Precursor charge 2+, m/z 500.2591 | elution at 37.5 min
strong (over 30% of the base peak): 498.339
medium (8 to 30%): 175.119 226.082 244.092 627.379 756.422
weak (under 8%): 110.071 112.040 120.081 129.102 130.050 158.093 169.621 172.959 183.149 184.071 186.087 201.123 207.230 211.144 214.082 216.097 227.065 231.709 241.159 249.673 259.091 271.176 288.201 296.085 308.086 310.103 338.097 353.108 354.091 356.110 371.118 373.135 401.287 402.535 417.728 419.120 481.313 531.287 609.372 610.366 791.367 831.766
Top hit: [Acetyl]-SNEEPLLR
Est. probability: 99%
Modified residues: acetylation on the N-terminus | Formula: C42H70N12O16 | Mass error: +0.4 ppm | Explained intensity: 81% | Bond coverage: 7 of 7 | Taxon: Homo sapiens | Observed mass: 998.504 Da | Order taken from the database: none
Annotation: 498.339 -> y4, 627.379 -> y5, 175.119 -> y1, 226.082 -> b2-H2O, 244.092 -> b2, 756.422 -> y6, 288.201 -> y2, 373.135 -> b3, 249.673 -> y4++, 609.372 -> y5-H2O, 183.149 -> int. PL-CO, 401.287 -> y3, 481.313 -> y4-NH3, 271.176 -> y2-NH3, 356.110 -> b3-NH3, 211.144 -> int. PL, 130.050 -> b1, 216.097 -> a2, 259.091 -> int. EE, 158.093 -> y1-NH3, 227.065 -> b2-NH3, 241.159 -> y4-NH3++

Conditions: Sample origin: Homo sapiens. Digest: trypsin. Spectra were acquired by HCD fragmentation.